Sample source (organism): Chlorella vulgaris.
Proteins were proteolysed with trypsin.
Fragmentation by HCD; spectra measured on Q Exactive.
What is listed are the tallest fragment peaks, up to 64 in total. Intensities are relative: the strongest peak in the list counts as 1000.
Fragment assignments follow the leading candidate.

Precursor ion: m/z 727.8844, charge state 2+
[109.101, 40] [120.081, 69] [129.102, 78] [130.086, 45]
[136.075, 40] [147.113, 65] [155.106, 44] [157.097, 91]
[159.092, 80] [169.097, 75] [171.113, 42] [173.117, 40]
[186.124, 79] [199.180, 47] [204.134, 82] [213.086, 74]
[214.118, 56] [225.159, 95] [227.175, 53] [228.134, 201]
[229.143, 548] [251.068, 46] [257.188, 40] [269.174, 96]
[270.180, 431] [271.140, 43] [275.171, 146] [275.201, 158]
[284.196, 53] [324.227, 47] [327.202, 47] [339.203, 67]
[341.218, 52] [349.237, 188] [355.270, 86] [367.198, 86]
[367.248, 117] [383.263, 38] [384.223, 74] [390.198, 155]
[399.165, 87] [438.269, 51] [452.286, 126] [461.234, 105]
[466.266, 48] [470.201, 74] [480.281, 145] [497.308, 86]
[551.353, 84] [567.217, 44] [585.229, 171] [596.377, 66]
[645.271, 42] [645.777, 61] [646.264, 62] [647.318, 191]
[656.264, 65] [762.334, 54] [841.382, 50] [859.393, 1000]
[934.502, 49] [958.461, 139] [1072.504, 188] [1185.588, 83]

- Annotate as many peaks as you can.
  129.102 -> a2; 130.086 -> y1-NH3; 147.113 -> y1; 157.097 -> b2; 159.092 -> immonium W; 171.113 -> int(GL); 186.124 -> y2-H2O; 199.180 -> int(LL-CO); 204.134 -> y2; 213.086 -> int(PD); 214.118 -> int(NV); 227.175 -> int(LL); 228.134 -> int(LN); 270.180 -> b3; 275.171 -> y3; 284.196 -> int(GLL); 327.202 -> int(LNV); 341.218 -> int(LLN); 355.270 -> a4; 383.263 -> b4; 390.198 -> y4; 399.165 -> int(PDW); 461.234 -> y5; 470.201 -> int(PDWA); 480.281 -> b5-NH3; 497.308 -> b5; 585.229 -> int(PDWAD); 596.377 -> b6; 647.318 -> y6; 656.264 -> int(PDWADA); 762.334 -> y7; 841.382 -> y8-H2O; 859.393 -> y8; 958.461 -> y9; 1072.504 -> y10; 1185.588 -> y11

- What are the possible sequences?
  VGLLNVPDWADAGK (99%)